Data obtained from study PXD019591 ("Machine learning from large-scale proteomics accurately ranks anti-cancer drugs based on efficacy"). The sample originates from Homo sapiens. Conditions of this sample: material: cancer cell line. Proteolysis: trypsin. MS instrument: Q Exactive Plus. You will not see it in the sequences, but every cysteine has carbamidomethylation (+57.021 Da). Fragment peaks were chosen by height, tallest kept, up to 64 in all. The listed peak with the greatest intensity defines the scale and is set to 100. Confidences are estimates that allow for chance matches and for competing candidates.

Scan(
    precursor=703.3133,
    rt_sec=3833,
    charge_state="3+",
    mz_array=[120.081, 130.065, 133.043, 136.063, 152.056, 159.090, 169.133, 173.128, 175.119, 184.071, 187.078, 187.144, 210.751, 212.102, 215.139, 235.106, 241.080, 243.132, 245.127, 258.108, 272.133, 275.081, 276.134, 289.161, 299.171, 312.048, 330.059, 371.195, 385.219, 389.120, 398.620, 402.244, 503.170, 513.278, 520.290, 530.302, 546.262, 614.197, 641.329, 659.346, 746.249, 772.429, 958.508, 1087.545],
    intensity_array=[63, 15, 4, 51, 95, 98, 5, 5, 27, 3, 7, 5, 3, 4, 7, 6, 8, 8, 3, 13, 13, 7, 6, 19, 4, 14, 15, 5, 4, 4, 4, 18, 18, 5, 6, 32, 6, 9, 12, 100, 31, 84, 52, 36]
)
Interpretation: CNNNQDFQEWLEQLNR (prob. 99%)
Elemental formula: C88H130N28O31S; Error: +0.2 ppm; Intensity explained: 72%; Cleavages seen: 12 of 15; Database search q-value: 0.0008; From protein: Rho guanine nucleotide exchange factor 6 (ARHGEF6, Q15052); Location: 530-545; Specificity: one end was not made by the enzyme
Explained peaks: {"imm. F": 120.081, "a1": 133.043, "imm. W": 159.090, "y1": 175.119, "internal LE-28": 215.139, "internal LE": 243.132, "internal QE": 258.108, "y2-17": 272.133, "b2": 275.081, "internal FQ": 276.134, "y2": 289.161, "y3-17": 385.219, "b3": 389.120, "y3": 402.244, "b4": 503.170, "y4-17": 513.278, "y4": 530.302, "b5-17": 614.197, "y5-18": 641.329, "y5": 659.346, "b6": 746.249, "y6": 772.429, "y7": 958.508, "y8": 1087.545}